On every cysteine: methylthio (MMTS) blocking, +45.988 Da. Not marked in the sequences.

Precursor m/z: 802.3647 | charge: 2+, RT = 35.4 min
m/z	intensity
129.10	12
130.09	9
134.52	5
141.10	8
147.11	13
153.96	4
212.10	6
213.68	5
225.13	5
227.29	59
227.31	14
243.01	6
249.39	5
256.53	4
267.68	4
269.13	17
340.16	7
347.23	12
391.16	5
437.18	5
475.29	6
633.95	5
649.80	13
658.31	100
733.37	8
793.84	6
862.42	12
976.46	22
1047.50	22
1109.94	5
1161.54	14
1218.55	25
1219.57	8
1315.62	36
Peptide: SSNPGNANEEEQSLK (confidence 99%)
Modifications: none | Monoisotopic mass: 1602.7122 Da | Precursor mass error: +1.7 ppm | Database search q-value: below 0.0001 | Observed mass: 1602.715 Da | Stretches of unproven order: S1-N3, S13-L14
Identified fragments: y1-H2O+ (129.10) | y1-NH3+ (130.09) | y1+ (147.11) | int NP (212.10) | int NPG (269.13) | int PGNA (340.16) | y3+ (347.23) | y4+ (475.29) | y12-NH3++ (649.80) | y12++ (658.31) | y6+ (733.37) | precursor-NH3++ (793.84) | y7+ (862.42) | y8+ (976.46) | y9+ (1047.50) | y10+ (1161.54) | y11+ (1218.55) | y12+ (1315.62)

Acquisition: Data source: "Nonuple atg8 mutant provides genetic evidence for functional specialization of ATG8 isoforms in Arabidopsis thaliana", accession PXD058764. The sample originates from Arabidopsis thaliana. Seedlings in ½ MS or nitrogen-free ½ MS overnight, 50 µM biotin 1 h; streptavidin pull-down, on-bead trypsin digestion; nanoLC C18 120 min gradient, Orbitrap Exploris 480 DDA with FAIMS (CV −45/−60/−75 V). Conditions of this sample: strain: Col-0; material: seedlings, 7-day-old; extract: streptavidin pull-down of biotinylated proteins, on-bead trypsin digest. Protease used: trypsin. Instrument and fragmentation method: Orbitrap Exploris 480, HCD.